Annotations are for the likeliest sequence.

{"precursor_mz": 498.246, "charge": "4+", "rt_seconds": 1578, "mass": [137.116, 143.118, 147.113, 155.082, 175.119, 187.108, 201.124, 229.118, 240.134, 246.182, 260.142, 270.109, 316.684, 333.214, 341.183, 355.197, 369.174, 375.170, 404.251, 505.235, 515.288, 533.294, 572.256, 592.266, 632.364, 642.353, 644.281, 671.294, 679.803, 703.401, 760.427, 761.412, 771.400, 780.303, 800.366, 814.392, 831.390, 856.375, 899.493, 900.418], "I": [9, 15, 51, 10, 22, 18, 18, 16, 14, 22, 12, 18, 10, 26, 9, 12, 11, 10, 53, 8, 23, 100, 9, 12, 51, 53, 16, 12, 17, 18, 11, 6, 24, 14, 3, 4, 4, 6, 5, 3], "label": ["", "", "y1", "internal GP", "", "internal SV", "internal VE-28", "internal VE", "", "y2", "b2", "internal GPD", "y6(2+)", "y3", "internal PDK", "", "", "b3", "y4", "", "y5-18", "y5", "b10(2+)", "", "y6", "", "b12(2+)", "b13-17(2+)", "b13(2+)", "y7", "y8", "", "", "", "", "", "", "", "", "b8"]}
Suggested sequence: MKDQGPDKENSGAVEASVK 99%
Modifications: none
Intensity explained: 71%
Backbone bonds with an ion: 12 of 18
From protein: Protein virilizer homolog (Virma, A2AIV2)
Location: 366-384
Order not shown by the fragments: M1-K2, Q4-K8, E9-N10

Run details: Source species: Mus musculus. The sample: material: nuclear extract; extract: GFP-trap immunoprecipitate. The protease used was trypsin. Fragmentation by HCD; spectra measured on Q Exactive HF-X.